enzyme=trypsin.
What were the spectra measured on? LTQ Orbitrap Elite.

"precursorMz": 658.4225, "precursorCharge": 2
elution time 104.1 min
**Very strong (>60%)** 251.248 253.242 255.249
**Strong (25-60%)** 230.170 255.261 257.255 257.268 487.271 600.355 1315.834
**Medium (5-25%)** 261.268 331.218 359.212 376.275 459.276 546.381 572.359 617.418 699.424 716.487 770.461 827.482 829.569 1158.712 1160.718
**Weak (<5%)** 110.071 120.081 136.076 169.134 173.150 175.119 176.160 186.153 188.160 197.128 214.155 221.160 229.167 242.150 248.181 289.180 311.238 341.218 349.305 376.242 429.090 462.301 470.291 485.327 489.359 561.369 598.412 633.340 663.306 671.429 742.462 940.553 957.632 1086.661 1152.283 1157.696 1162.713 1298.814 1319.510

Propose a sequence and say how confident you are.
[TMT6plex]-EQLVAGLK[TMT6plex]
Certainty: 99%
Runners-up: none close

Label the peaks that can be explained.
376.275 = y1; 489.359 = y2; 546.381 = y3; 617.418 = y4; 716.487 = y5; 829.569 = y6; 957.632 = y7; 359.212 = b1; 487.271 = b2; 600.355 = b3; 699.424 = b4; 770.461 = b5; 827.482 = b6; 331.218 = a1; 459.276 = a2; 572.359 = a3; 671.429 = a4; 742.462 = a5; 1315.834 = prec; 242.150 = int(AGL); 341.218 = int(QLV); 230.170 = whole tag

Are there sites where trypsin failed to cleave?
The peptide contains none.

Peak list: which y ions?
y1, y2, y3, y4, y5, y6 and y7.

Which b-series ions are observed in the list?
b1, b2, b3, b4, b5 and b6.